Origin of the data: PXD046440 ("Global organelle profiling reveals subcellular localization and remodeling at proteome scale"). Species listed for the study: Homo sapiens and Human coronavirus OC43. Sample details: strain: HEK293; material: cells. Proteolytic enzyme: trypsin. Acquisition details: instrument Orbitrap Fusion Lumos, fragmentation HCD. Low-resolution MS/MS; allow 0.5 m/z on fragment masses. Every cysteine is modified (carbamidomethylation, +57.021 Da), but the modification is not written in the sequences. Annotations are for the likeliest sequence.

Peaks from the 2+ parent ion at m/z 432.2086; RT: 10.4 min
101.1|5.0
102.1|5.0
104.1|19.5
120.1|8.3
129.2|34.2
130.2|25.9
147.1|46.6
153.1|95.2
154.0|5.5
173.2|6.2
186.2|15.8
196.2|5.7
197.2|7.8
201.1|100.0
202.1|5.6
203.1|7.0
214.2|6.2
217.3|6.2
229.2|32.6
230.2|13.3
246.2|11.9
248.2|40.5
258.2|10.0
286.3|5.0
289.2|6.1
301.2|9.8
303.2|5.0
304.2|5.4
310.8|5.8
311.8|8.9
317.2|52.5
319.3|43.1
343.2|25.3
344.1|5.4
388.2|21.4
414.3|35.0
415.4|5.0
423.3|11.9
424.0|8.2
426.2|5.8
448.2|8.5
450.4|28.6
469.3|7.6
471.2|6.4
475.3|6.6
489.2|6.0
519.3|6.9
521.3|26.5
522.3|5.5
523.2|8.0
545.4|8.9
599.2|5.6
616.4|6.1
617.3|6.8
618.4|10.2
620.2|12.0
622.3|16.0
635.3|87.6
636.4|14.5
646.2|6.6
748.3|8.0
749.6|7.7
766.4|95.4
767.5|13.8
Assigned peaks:
- imm. M, 104.1
- y_1-H2O, 129.2
- y_1, 147.1
- a_2, 201.1
- b_2, 229.2
- y_2, 248.2
- y_3-H2O, 301.2
- y_3, 319.3
- b_3, 343.2
- b_4, 414.3
- b_4 M+1, 415.4
- precursor-H2O++, 423.3
- y_4, 450.4
- y_5, 521.3
- y_5 M+1, 522.3
- b_5, 545.4
- b_6-NH3, 599.2
- b_6, 616.4
- y_6-H2O, 617.3
- y_6-NH3, 618.4
- y_6, 635.3
- y_6 M+1, 636.4
- y_7, 766.4
- y_7 M+1, 767.5
Leading candidate: PMNAMATK
Reliability: secure, 99%
PTMs: none; Theoretical neutral mass: 862.4041 Da; Matched intensity: 60%; Protein match: Rab11 family-interacting protein 1 (RAB11FIP1, Q6WKZ4); Protein positions: 1181-1188; Organism: Homo sapiens; Order taken from the database: none